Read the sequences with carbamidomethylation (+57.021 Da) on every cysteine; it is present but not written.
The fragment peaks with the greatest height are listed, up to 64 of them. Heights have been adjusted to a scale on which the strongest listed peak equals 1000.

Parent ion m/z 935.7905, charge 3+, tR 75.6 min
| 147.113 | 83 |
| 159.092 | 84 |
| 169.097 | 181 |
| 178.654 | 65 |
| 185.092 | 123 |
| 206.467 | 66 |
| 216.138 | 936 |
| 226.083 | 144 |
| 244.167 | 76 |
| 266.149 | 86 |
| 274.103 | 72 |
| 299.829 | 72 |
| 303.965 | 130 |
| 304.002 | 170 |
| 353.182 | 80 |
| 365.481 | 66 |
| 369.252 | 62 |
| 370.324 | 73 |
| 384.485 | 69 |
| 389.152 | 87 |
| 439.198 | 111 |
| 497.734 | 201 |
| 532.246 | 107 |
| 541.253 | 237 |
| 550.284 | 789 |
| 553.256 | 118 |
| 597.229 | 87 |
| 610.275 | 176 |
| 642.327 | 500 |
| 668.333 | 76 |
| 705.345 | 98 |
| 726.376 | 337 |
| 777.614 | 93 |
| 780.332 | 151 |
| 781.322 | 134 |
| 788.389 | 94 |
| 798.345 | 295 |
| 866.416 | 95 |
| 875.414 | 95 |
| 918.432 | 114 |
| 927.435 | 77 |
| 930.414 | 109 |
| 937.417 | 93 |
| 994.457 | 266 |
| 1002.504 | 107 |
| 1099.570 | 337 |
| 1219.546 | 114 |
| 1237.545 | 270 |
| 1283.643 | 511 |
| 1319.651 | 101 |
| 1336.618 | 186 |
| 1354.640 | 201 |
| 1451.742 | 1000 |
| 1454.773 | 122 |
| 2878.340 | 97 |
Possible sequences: {"QPSWDPSPVSSSVPAPSPPSITADSPSK": "90%"}
Elemental formula: C123H189N31O44; Precursor mass error: -0.3 ppm; Explained intensity: 68%; Cleavages seen: 8 of 27; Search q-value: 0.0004; From protein: Reticulon (RTN4, F1N405); Location: 111-138; Order taken from the database: Q1-S7, P8-V9, S10-V13, P14-A15, P16-S17, P19-I21, T22-S27
Explained peaks:
147.113  y1
159.092  imm. W
169.097  internal PA
185.092  internal PS
216.138  y2-18
266.149  internal PAP
274.103  internal ADS
353.182  internal PAPS
550.284  y11(2+)
597.229  b5-17
642.327  y13(2+)
705.345  y7
726.376  y15(2+)
780.332  b7-18
781.322  b7-17
798.345  b7
994.457  b9
1002.504  y10
1099.570  y11
1237.545  b12-18
1283.643  y13
1336.618  b13-18
1354.640  b13
1451.742  y15

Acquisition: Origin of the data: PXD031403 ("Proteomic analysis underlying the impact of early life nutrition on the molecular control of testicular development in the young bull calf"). Sample from Bos taurus. Recorded for this sample: material: testes parenchyma. The protein sample was treated with trypsin for digestion. The instrument was Q Exactive, and the fragmentation method was HCD.